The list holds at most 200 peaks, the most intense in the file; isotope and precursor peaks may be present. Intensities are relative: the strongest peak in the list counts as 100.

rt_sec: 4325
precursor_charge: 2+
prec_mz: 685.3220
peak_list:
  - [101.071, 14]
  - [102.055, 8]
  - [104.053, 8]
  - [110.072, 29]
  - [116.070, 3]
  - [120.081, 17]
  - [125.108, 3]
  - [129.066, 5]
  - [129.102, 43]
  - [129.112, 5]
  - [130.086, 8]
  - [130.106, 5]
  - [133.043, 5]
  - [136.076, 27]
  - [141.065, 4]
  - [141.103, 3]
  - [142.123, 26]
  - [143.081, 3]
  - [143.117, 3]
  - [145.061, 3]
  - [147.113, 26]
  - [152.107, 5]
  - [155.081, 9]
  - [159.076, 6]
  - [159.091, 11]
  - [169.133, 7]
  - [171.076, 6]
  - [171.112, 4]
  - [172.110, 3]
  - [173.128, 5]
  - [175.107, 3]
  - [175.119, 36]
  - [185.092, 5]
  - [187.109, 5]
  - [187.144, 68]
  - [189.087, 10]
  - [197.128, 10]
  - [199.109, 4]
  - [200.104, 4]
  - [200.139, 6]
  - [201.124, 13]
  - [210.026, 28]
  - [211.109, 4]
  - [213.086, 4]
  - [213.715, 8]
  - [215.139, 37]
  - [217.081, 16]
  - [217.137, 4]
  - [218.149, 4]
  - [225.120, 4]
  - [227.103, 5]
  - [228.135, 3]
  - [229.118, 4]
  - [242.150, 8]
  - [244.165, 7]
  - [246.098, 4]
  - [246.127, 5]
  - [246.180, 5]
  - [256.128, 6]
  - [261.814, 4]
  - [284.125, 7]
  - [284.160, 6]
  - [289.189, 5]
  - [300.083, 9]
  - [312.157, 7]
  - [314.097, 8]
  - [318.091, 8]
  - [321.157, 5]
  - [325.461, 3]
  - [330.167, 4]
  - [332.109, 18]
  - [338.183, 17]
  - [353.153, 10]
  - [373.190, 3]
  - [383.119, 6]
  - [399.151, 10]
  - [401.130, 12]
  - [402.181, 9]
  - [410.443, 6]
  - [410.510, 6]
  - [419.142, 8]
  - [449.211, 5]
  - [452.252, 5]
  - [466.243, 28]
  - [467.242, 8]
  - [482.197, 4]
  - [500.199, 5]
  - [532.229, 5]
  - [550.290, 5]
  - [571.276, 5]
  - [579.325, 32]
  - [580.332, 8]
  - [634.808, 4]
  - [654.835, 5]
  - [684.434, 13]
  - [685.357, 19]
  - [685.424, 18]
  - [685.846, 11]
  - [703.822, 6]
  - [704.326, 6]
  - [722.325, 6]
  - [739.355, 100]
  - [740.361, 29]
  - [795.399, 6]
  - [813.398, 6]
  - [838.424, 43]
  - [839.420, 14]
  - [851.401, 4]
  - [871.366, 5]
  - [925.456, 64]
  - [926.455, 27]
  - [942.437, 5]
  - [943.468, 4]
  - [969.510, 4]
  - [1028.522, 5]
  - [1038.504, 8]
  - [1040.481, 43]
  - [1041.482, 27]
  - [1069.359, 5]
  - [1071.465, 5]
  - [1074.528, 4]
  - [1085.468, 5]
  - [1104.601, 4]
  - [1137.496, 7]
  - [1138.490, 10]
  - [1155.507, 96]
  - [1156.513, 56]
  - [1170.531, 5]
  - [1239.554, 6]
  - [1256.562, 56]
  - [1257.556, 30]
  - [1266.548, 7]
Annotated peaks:
* 101.071 = Imm-Q
* 129.112 = Imm-R
* 133.043 = Imm-C(cam)
* 136.076 = Imm-Y
* 175.119 = y1
* 187.109 = internal SV
* 187.144 = a2
* 189.087 = internal TD-CO
* 197.128 = b2-H2O
* 215.139 = b2
* 217.081 = internal TD
* 242.150 = internal LQ
* 300.083 = internal DDS-H2O
* 312.157 = b3-H2O
* 314.097 = internal TDD-H2O
* 318.091 = internal DDS
* 321.157 = y2-NH3
* 330.167 = b3
* 332.109 = internal TDD
* 338.183 = y2
* 373.190 = internal VC[Carbamidomethyl]L
* 402.181 = internal C[Carbamidomethyl]LQ
* 419.142 = internal TDDS
* 449.211 = y3-NH3
* 466.243 = y3
* 467.242 = y3 13C
* 532.229 = b5
* 579.325 = y4
* 580.332 = y4 13C
* 722.325 = y5-NH3
* 739.355 = y5
* 740.361 = y5 13C
* 838.424 = y6
* 839.420 = y6 13C
* 925.456 = y7
* 926.455 = y7 13C
* 1040.481 = y8
* 1041.482 = y8 13C
* 1137.496 = y9-H2O
* 1138.490 = y9-NH3
* 1155.507 = y9
* 1156.513 = y9 13C
* 1256.562 = y10
* 1257.556 = y10 13C
Assignment: ITDDSVC[Carbamidomethyl]LQYR - almost certain
Calculated mass: 1368.6344 Da; Precursor error: -3.6 ppm; Precursor neutral mass: 1368.629 Da

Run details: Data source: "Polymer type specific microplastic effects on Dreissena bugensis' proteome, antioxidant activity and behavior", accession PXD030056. Sample origin: Dreissena rostriformis bugensis. Conditions of this sample: material: digestive gland. The sample was digested using trypsin. The data come from Q Exactive HF-X.